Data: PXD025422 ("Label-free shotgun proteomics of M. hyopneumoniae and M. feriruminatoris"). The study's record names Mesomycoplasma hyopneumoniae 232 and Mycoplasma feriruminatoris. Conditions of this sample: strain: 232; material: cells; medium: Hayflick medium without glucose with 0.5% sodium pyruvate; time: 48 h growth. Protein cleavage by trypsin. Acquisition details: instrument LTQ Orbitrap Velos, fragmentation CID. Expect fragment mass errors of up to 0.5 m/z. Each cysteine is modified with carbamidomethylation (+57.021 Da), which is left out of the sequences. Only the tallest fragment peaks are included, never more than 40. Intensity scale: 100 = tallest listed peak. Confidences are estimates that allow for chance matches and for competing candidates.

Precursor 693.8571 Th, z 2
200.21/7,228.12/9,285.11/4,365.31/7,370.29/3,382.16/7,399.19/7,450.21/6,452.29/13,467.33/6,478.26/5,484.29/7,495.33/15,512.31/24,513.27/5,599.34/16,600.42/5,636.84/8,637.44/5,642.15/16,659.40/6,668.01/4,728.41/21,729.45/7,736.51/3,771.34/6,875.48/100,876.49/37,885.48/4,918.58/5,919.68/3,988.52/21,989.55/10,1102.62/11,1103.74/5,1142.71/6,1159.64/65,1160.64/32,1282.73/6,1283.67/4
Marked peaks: y3 = 365.31; y4 = 452.29; y5 = 599.34; y6 = 728.41; y7 = 875.48; y8 = 988.52; y9 = 1102.62; y10 = 1159.64; y11++ = 636.84; b2 = 228.12; b3 = 285.11; b4 = 399.19; b5 = 512.31; b6 = 659.40; y10-NH3 = 1142.71; b4-NH3 = 382.16; b5-NH3 = 495.33; b7-NH3 = 771.34; b8-NH3 = 918.58; a5 = 484.29; b5 isotope = 513.27; y5 isotope = 600.42; y6 isotope = 729.45; y7 isotope = 876.49; b8-NH3 isotope = 919.68; y8 isotope = 989.55; y9 isotope = 1103.74; y10 isotope = 1160.64
Best candidate: NLGNIFEFSFAK (confident, 99%)
Monoisotopic mass: 1385.6980 Da
Share of listed intensity explained: 87%
Cleavages seen: 9 of 11
Taxon: Mesomycoplasma hyopneumoniae
Cleavage: one end was not made by the enzyme